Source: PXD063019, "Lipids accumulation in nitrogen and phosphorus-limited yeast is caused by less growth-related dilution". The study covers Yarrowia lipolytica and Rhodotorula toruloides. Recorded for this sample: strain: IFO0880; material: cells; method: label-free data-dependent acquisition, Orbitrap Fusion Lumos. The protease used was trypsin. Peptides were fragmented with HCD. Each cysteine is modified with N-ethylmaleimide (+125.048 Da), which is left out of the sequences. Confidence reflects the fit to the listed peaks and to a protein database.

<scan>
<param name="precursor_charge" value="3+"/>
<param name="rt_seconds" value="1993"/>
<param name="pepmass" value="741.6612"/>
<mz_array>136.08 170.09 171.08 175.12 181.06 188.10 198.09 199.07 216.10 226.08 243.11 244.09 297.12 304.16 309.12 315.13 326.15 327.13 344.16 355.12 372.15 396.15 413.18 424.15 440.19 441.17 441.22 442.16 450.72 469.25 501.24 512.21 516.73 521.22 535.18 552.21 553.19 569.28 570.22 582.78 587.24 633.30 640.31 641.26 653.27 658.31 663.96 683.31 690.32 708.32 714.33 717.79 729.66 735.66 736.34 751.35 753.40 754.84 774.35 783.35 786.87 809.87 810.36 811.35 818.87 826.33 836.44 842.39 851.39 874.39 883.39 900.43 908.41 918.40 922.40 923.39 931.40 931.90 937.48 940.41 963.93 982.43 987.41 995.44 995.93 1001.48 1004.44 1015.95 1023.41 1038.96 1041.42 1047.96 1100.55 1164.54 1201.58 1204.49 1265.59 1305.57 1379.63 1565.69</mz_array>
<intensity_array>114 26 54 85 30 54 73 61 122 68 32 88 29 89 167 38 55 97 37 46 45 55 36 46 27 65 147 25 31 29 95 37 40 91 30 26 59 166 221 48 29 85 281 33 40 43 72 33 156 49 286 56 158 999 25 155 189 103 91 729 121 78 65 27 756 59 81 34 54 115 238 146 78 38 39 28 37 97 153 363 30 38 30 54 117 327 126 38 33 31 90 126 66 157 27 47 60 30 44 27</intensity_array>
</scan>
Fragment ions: 175.12 y1, 304.16 y2, 441.22 y3, 569.28 y4, 640.31 y5, 753.40 y6, 900.43 y7, 450.72 y7++, 1001.48 y8, 501.24 y8++, 1164.54 y9, 582.78 y9++, 1265.59 y10, 633.30 y10++, 1379.63 y11, 690.32 y11++, 754.84 y12++, 1565.69 y13, 783.35 y13++, 818.87 y14++, 883.39 y15++, 940.41 y16++, 1004.44 y17++, 1047.96 y18++, 216.10 b2, 344.16 b3, 587.24 b5, 836.44 y7-CH4SO, 937.48 y8-CH4SO, 469.25 y8-CH4SO++, 1100.55 y9-CH4SO, 751.35 y13-CH4SO++, 774.35 y13-H2O++, 786.87 y14-CH4SO++, 809.87 y14-H2O++, 810.36 y14-NH3++, 851.39 y15-CH4SO++, 874.39 y15-H2O++, 908.41 y16-CH4SO++, 931.40 y16-H2O++, 931.90 y16-NH3++, 995.44 y17-H2O++, 995.93 y17-NH3++, 1038.96 y18-H2O++, 198.09 b2-H2O, 199.07 b2-NH3, 326.15 b3-H2O, 327.13 b3-NH3, 440.19 b4-H2O, 441.17 b4-NH3, 570.22 b5-NH3, 641.26 b6-NH3, 826.33 b8-H2O, 1041.42 b10-H2O, 1204.49 b11-H2O, 188.10 a2, 735.66 parent-H2O+++, 226.08 int(NE-H2O), 243.11 int(QN), 244.09 int(NE), 297.12 int(NEA-H2O), 315.13 int(NEA), 372.15 int(QNE), 136.08 Imm-Y
Best hit: QSQNEAGENTYTM(+15.99)LAQHER, probability 0.99
Formula: C89H139N29O36S; Precursor mass error: -1.8 ppm; Matched intensity: 82%; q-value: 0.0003; Precursor neutral mass: 2221.962 Da; Order taken from the database: none